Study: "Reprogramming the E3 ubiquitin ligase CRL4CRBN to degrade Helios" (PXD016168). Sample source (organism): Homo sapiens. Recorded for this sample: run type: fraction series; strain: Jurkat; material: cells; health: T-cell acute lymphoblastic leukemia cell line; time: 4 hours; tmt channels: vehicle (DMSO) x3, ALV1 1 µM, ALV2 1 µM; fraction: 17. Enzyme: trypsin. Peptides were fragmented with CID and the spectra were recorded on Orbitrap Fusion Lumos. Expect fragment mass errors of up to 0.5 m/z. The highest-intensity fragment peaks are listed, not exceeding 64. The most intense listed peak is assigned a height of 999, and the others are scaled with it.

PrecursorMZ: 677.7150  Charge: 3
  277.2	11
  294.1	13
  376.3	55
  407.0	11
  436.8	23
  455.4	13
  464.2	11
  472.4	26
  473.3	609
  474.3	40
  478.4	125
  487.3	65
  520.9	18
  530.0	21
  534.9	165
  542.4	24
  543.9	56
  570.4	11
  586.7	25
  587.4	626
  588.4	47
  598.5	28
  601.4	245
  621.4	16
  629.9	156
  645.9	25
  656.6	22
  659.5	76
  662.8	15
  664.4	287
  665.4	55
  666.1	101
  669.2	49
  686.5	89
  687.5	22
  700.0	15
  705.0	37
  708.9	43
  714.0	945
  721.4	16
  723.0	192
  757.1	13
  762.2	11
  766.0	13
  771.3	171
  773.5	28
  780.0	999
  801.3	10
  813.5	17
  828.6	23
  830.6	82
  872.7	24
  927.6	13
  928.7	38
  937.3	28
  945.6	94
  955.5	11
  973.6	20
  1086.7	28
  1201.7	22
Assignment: (+229.16)-HGLTYATIDGSVNPK(+229.16)
Est. probability: 99%
PTMs: a TMT 6/10/11-plex tag on the N-terminus and a TMT 6/10/11-plex tag on K15; Chemical formula: C85[13C]8H149N21[15N]2O27; Precursor mass error: +1.4 ppm; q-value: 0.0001; Protein's organism: Homo sapiens; Precursor neutral mass: 2030.123 Da; Residues the ladder does not order: H1-A6
Assignments:
  277.2	11 ?
  294.1	13 ?
  376.3	55 y1
  407.0	11 ?
  436.8	23 b6²⁺
  455.4	13 ?
  464.2	11 ?
  472.4	26 ?
  473.3	609 y2
  474.3	40 y2 isotope
  478.4	125 b7-H2O²⁺
  487.3	65 b7²⁺
  520.9	18 ?
  530.0	21 y8²⁺
  534.9	165 b8-H2O²⁺
  542.4	24 ?
  543.9	56 b8²⁺
  570.4	11 ?
  586.7	25 ?
  587.4	626 y3
  588.4	47 y3 isotope
  598.5	28 ?
  601.4	245 b9²⁺
  621.4	16 ?
  629.9	156 b10²⁺
  645.9	25 ?
  656.6	22 ?
  659.5	76 ?
  662.8	15 ?
  664.4	287 b11-H2O²⁺
  665.4	55 ?
  666.1	101 ?
  669.2	49 ?
  686.5	89 y4
  687.5	22 y4 isotope
  700.0	15 ?
  705.0	37 ?
  708.9	43 ?
  714.0	945 b12-H2O²⁺
  721.4	16 ?
  723.0	192 b12²⁺
  757.1	13 ?
  762.2	11 ?
  766.0	13 ?
  771.3	171 b13-H2O²⁺ or b13-NH3²⁺
  773.5	28 y5
  780.0	999 b13²⁺
  801.3	10 ?
  813.5	17 ?
  828.6	23 b14²⁺
  830.6	82 y6
  872.7	24 b6
  927.6	13 ?
  928.7	38 ?
  937.3	28 ?
  945.6	94 y7
  955.5	11 ?
  973.6	20 b7
  1086.7	28 b8
  1201.7	22 b9